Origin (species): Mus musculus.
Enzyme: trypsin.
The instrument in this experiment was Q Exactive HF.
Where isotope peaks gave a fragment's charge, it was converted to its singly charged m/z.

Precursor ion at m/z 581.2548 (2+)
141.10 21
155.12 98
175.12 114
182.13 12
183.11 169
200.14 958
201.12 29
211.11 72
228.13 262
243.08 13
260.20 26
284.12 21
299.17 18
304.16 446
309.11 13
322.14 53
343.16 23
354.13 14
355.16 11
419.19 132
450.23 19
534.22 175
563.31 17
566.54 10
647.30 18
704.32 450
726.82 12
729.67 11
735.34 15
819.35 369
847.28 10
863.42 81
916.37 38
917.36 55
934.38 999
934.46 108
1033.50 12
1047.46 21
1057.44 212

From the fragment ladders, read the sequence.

The precursor at m/z 581.2548 with charge 2+ has a neutral mass of 1160.495 Da.

From the C-terminus, the y series, with water plus one proton (19.018) as its origin:
y1 175.12: +156.10 = R
y2 304.16: +129.04 = E
y3 419.19: +115.03 = D
y4 534.22: +115.03 = D
y5 647.30: +113.08 = L/I
y6 704.32: +57.02 = G
y7 819.35: +115.03 = D
y8 934.38: +115.03 = D
y9 1047.46: +113.08 = L/I
Between the last y ion and the whole peptide (MH+): 114.04 = N

b series, N-terminal residue first, counted from a proton (1.007):
b2 228.13: +227.12 = a gap consistent with A + R, or L/I + N, or Q + V
b3 343.16: +115.03 = D

Answer: the peptide is NLDDGIDDER, with calculated mass 1160.495 Da. Caveat: nothing in these steps tells L from I.

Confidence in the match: 0.99
Matched peaks: 175.12: y1, 200.14: a2, 211.11: b2-NH3, 228.13: b2, 304.16: y2, 343.16: b3, 419.19: y3, 534.22: y4, 647.30: y5, 704.32: y6, 819.35: y7, 916.37: y8-H2O, 934.38: y8, 1047.46: y9